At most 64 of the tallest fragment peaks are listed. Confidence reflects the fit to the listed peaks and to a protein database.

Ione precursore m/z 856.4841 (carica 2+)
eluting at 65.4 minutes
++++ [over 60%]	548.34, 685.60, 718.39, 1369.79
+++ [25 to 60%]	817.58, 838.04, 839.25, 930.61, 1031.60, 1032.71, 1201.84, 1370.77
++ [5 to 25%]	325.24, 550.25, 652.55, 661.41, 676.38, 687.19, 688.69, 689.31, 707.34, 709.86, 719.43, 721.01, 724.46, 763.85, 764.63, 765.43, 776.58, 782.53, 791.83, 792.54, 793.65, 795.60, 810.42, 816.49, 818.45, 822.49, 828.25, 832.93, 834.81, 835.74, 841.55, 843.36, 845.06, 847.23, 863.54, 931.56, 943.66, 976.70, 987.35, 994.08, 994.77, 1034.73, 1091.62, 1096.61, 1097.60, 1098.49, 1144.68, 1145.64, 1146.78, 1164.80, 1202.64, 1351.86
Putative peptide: AISAPAGLTIVGISQDAK
Estimated probability: 0.99
Modified residues: none
Calculated monoisotopic mass: 1710.9516 Da
Precursor error: +1.2 ppm
Order taken from the database: A1-S3, P5-A6, S14-K18
Interpreted peaks: [(325.24, "b4-H2O"), (548.34, "y5"), (661.41, "y6"), (685.60, "y14 2+"), (718.39, "y7"), (719.43, "y7 13C"), (721.01, "y15 2+"), (764.63, "y16 2+ or b9-H2O"), (782.53, "b9"), (817.58, "y8"), (818.45, "y8 13C"), (930.61, "y9"), (976.70, "b11-H2O"), (994.77, "b11"), (1031.60, "y10"), (1032.71, "y10 13C"), (1144.68, "y11"), (1164.80, "b13"), (1201.84, "y12"), (1202.64, "y12 13C"), (1351.86, "y14-H2O or a15"), (1369.79, "y14"), (1370.77, "y14 13C")]

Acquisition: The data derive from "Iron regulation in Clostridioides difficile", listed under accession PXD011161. Species sampled: Clostridioides difficile 050-P50-2011. Sample details: material: cells (cytoplasmic proteome); genotype: wild type; treatment: high iron; dose: 15 µM iron; time: exponential growth phase; medium: Clostridium difficile minimal medium (CDMM). Proteolytic enzyme: trypsin. MS/MS on LTQ Orbitrap Elite, fragmentation by CID. The fragment scans are low resolution (about ±0.5 m/z).